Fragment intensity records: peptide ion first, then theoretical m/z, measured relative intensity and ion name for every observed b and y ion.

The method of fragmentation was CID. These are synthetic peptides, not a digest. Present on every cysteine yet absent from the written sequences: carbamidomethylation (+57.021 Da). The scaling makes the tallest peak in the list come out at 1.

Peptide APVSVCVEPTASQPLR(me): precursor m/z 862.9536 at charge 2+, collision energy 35
1556.810 | 0.02 "y14"
1536.773 | 0.03 "b15"
1457.742 | 0.10 "y13"
1370.710 | 0.08 "y12"
1326.636 | 0.07 "b13"
1271.641 | 0.61 "y11"
1198.577 | 0.02 "b12"
1111.545 | 0.31 "b11"
1040.508 | 0.02 "b10"
1012.542 | 0.61 "y9"
883.500 | 1.00 "y8"
842.408 | 0.34 "b8"
827.435 | 0.08 "y15²⁺"
786.447 | 0.02 "y7"
778.909 | 0.01 "y14²⁺"
729.375 | 0.03 "y13²⁺"
713.365 | 0.13 "b7"
685.399 | 0.08 "y6"
636.324 | 0.03 "y11²⁺"
614.297 | 0.15 "b6"
527.330 | 0.05 "y4"
454.266 | 0.06 "b5"
399.271 | 0.09 "y3"
355.198 | 0.04 "b4"
268.166 | 0.02 "b3"

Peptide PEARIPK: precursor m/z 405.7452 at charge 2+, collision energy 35
713.430 | 0.34 "y6"
664.378 | 0.02 "b6"
584.388 | 1.00 "y5"
567.325 | 0.54 "b5"
513.351 | 0.06 "y4"
454.241 | 0.14 "b4"
357.250 | 0.08 "y3"
332.692 | 0.22 "b6²⁺"
298.140 | 0.04 "b3"
292.698 | 0.08 "y5²⁺"
284.166 | 0.06 "b5²⁺"
244.166 | 0.23 "y2"
227.103 | 0.43 "b2"
147.113 | 0.03 "y1"

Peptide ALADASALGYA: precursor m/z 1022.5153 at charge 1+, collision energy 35
933.468 | 1.00 "b10"
838.394 | 0.02 "y9"
770.404 | 0.25 "b9"
713.383 | 0.26 "b8"
652.330 | 0.01 "y7"
600.299 | 0.12 "b7"
581.293 | 0.03 "y6"
529.262 | 0.04 "b6"
442.230 | 0.01 "b5"

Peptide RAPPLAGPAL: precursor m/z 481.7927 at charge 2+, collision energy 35
831.484 | 0.07 "b9"
663.394 | 0.24 "b7"
638.387 | 0.04 "y7"
606.372 | 0.28 "b6"
535.335 | 0.15 "b5"
428.250 | 0.09 "y5"
416.245 | 1.00 "b9²⁺"
380.727 | 0.28 "b8²⁺"
357.213 | 0.19 "y4"
332.200 | 0.02 "b7²⁺"
325.198 | 0.04 "b3"
300.192 | 0.13 "y3"
203.139 | 0.01 "y2"

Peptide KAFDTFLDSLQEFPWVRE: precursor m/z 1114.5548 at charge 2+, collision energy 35
1924.948 | 0.09 "b16"
1881.902 | 0.07 "y15"
1825.880 | 0.03 "b15"
1766.875 | 0.32 "y14"
1665.827 | 0.15 "y13"
1639.800 | 0.02 "b14"
1542.747 | 0.52 "b13"
1518.759 | 0.28 "y12"
1405.675 | 0.48 "y11"
1395.679 | 0.28 "b12"
1290.648 | 0.90 "y10"
1266.636 | 0.13 "b11"
1203.616 | 0.15 "y9"
1138.578 | 0.12 "b10"
1090.532 | 0.34 "y8"
1050.507 | 0.05 "y17²⁺"
1041.028 | 0.27 "b17²⁺"
1025.494 | 0.06 "b9"
1014.989 | 0.01 "y16²⁺"
962.473 | 0.30 "y7"
938.462 | 0.51 "b8"
833.430 | 0.61 "y6"
823.435 | 0.15 "b7"
710.351 | 0.06 "b6"
686.362 | 1.00 "y5"
589.309 | 0.06 "y4"
563.282 | 0.03 "b5"
462.235 | 0.13 "b4"
403.230 | 0.03 "y3"
347.208 | 0.02 "b3"

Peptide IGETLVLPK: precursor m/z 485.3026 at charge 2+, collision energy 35
856.514 | 1.00 "y8"
823.492 | 0.04 "b8"
799.492 | 0.77 "y7"
726.440 | 0.41 "b7"
670.450 | 0.74 "y6"
613.356 | 0.46 "b6"
569.402 | 0.34 "y5"
514.287 | 0.19 "b5"
456.318 | 0.44 "y4"
401.203 | 0.20 "b4"
400.250 | 0.05 "y7²⁺"
357.250 | 0.87 "y3"
300.155 | 0.22 "b3"
244.166 | 0.55 "y2"
171.113 | 0.26 "b2"
147.113 | 0.02 "y1"

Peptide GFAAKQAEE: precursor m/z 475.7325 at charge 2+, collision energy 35
803.405 | 1.00 "b8"
746.368 | 0.86 "y7"
675.331 | 0.68 "y6"
674.362 | 0.38 "b7"
604.294 | 0.40 "y5"
603.325 | 0.07 "b6"
447.222 | 0.02 "y8²⁺"
402.206 | 0.23 "b8²⁺"
373.688 | 0.27 "y7²⁺"
348.140 | 0.08 "y3"
347.171 | 0.22 "b4"
302.166 | 0.03 "b6²⁺"
277.103 | 0.16 "y2"
276.134 | 0.29 "b3"
205.097 | 0.35 "b2"
148.060 | 0.20 "y1"

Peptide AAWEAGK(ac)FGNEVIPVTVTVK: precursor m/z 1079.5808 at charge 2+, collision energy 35
1811.933 | 0.04 "b17"
1712.864 | 0.01 "b16"
1700.958 | 0.04 "y16"
1629.921 | 0.04 "y15"
1611.817 | 0.06 "b15"
1572.900 | 0.02 "y14"
1415.695 | 0.55 "b13"
1402.794 | 0.18 "y13"
1302.611 | 0.11 "b12"
1255.726 | 0.22 "y12"
1203.543 | 0.08 "b11"
1198.704 | 0.04 "y11"
1044.062 | 0.02 "y19²⁺"
1008.544 | 0.06 "y18²⁺"
1006.528 | 0.02 "b19²⁺"
960.457 | 0.04 "b9"
956.994 | 0.07 "b18²⁺"
955.619 | 0.09 "y9"
915.504 | 0.03 "y17²⁺"
903.436 | 0.15 "b8"
856.550 | 0.18 "y8"
815.464 | 0.02 "y15²⁺"
756.878 | 0.04 "b14²⁺"
756.367 | 0.12 "b7"
743.466 | 1.00 "y7"
646.413 | 0.01 "y6"
599.856 | 0.03 "y11²⁺"
586.262 | 0.02 "b6"
547.345 | 0.07 "y5"
529.241 | 0.02 "b5"
458.203 | 0.01 "b4"
446.297 | 0.03 "y4"
347.229 | 0.08 "y3"

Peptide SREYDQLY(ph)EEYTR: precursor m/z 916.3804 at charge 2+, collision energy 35
1657.642 | 0.02 "b12"
1588.620 | 0.04 "y11"
1556.594 | 0.06 "b11"
1459.578 | 0.10 "y10"
1393.531 | 0.13 "b10"
1296.514 | 0.17 "y9"
1264.488 | 0.11 "b9"
1181.487 | 0.02 "y8"
1135.446 | 0.06 "b8"
1053.429 | 0.11 "y7"
940.345 | 0.11 "y6"
892.416 | 0.10 "b7"
872.864 | 0.06 "y12²⁺"
829.325 | 0.02 "b12²⁺"
794.814 | 0.01 "y11²⁺"
779.332 | 0.08 "b6"
730.292 | 0.08 "y10²⁺"
697.315 | 0.07 "y5"
651.273 | 1.00 "b5"
632.748 | 0.06 "b9²⁺"
591.247 | 0.02 "y8²⁺"
568.273 | 0.13 "y4"
536.246 | 0.07 "b4"
439.230 | 0.09 "y3"
390.170 | 0.02 "b6²⁺"
373.183 | 0.05 "b3"
276.167 | 0.01 "y2"

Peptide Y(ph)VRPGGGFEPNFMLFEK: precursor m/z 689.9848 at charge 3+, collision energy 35
1154.555 | 0.03 "y9"
1043.435 | 0.43 "b9"
1025.512 | 0.42 "y8"
961.421 | 0.08 "b16²⁺"
928.460 | 0.10 "y7"
914.392 | 0.13 "b8"
912.959 | 0.55 "y16²⁺"
896.899 | 0.07 "b15²⁺"
863.424 | 0.14 "y15²⁺"
823.365 | 0.11 "b14²⁺"
814.417 | 0.07 "y6"
785.374 | 0.03 "y14²⁺"
767.324 | 0.23 "b7"
766.823 | 0.12 "b13²⁺"
736.848 | 0.01 "y13²⁺"
710.302 | 0.03 "b6"
708.337 | 0.02 "y12²⁺"
701.303 | 0.07 "b12²⁺"
679.826 | 0.09 "y11²⁺"
667.348 | 0.13 "y5"
653.281 | 0.18 "b5"
651.315 | 0.07 "y10²⁺"
627.769 | 0.08 "b11²⁺"
596.259 | 0.03 "b4"
577.781 | 0.10 "y9²⁺"
570.747 | 0.02 "b10²⁺"
536.308 | 0.05 "y4"
522.221 | 0.56 "b9²⁺"
513.260 | 1.00 "y8²⁺"
499.206 | 0.15 "b3"
464.733 | 0.02 "y7²⁺"
457.700 | 0.11 "b8²⁺"
423.224 | 0.06 "y3"
384.165 | 0.02 "b7²⁺"
343.105 | 0.02 "b2"
334.178 | 0.01 "y5²⁺"
276.155 | 0.02 "y2"
212.116 | 0.01 "y3²⁺"

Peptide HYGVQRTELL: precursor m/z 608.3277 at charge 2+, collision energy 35
1084.553 | 0.01 "b9"
1078.589 | 0.33 "y9"
971.469 | 0.04 "b8"
915.526 | 1.00 "y8"
858.504 | 0.07 "y7"
842.427 | 0.01 "b7"
759.436 | 0.13 "y6"
741.379 | 0.03 "b6"
631.377 | 0.05 "y5"
585.278 | 0.07 "b5"
542.780 | 0.54 "b9²⁺"
539.798 | 0.06 "y9²⁺"
486.238 | 0.32 "b8²⁺"
458.267 | 0.02 "y8²⁺"
457.219 | 0.07 "b4"
429.756 | 0.03 "y7²⁺"
421.717 | 0.02 "b7²⁺"
371.193 | 0.02 "b6²⁺"
358.151 | 0.02 "b3"
301.130 | 0.40 "b2"
245.186 | 0.02 "y2"

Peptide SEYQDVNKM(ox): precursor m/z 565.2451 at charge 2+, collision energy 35
964.437 | 0.42 "b8"
913.408 | 0.63 "y7"
836.342 | 0.16 "b7"
750.345 | 0.37 "y6"
722.299 | 0.36 "b6"
623.231 | 0.30 "b5"
622.286 | 0.66 "y5"
508.204 | 0.23 "b4"
507.260 | 0.31 "y4"
482.722 | 0.01 "b8²⁺"
457.208 | 1.00 "y7²⁺"
408.191 | 0.60 "y3"
380.145 | 0.22 "b3"
294.148 | 0.21 "y2"
217.082 | 0.32 "b2"
166.053 | 0.11 "y1"

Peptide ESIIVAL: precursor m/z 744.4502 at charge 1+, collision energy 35
613.356 | 1.00 "b6"
542.318 | 0.85 "b5"
528.376 | 0.03 "y5"
443.250 | 0.34 "b4"
415.292 | 0.16 "y4"
330.166 | 0.10 "b3"
302.207 | 0.03 "y3"